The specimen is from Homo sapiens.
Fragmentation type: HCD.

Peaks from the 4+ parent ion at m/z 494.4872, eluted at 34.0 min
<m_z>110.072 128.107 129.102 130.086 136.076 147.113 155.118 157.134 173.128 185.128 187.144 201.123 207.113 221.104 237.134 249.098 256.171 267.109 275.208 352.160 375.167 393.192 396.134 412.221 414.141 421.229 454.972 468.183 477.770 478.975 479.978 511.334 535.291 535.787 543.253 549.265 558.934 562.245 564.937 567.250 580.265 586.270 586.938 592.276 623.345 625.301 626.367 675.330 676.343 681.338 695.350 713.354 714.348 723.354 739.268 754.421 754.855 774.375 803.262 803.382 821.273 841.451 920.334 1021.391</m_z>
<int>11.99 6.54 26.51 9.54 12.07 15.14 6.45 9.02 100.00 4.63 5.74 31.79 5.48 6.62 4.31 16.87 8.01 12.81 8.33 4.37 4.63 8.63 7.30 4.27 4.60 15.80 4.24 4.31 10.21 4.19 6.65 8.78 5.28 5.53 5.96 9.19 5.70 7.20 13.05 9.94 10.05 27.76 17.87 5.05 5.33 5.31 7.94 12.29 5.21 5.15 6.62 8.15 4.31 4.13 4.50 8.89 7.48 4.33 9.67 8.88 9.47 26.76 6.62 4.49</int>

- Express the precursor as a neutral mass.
  1973.920 Da = 4 × (m/z − 1.00728).

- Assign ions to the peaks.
  147.11 [y(1) +K]; 275.21 [y(2) +K]; 511.33 [y(4) +HV]; 256.17 [y(4)^2]; 626.37 [y(5) +D]; 754.42 [y(6) +Q]; 841.45 [y(7) +S]; 421.23 [y(7)^2]; 477.77 [y(8)^2 +I]; 535.29 [y(9)^2 +D]; 681.34 [y(11)^2 +YE]; 754.86 [y(12)^2 +M[+15.9949]]; 592.28 [y(14)^3 +EH]; 625.30 [y(15)^3 +V]; 201.12 [b(2) +TV]; 1021.39 [b(8)]; 129.10 [y(1)-H2O]; 130.09 [y(1)-NH3]; 412.22 [y(7)-H2O^2]; 173.13 [a(2)]; 237.13 [int HV]; 249.10 [int EH-H2O]; 267.11 [int EH]; 352.16 [int DHV]; 396.13 [int EHM[+15.9949]-H2O]; 414.14 [int EHM[+15.9949]]; 468.18 [int SQDH]; 110.07 [imm(H)]; 136.08 [imm(Y)]

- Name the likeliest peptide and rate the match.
  * TVEHM[+15.9949]YEDISQDHVKK	confident

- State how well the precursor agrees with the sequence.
  Calculated m/z 494.4861 implies an error of +2.2 ppm.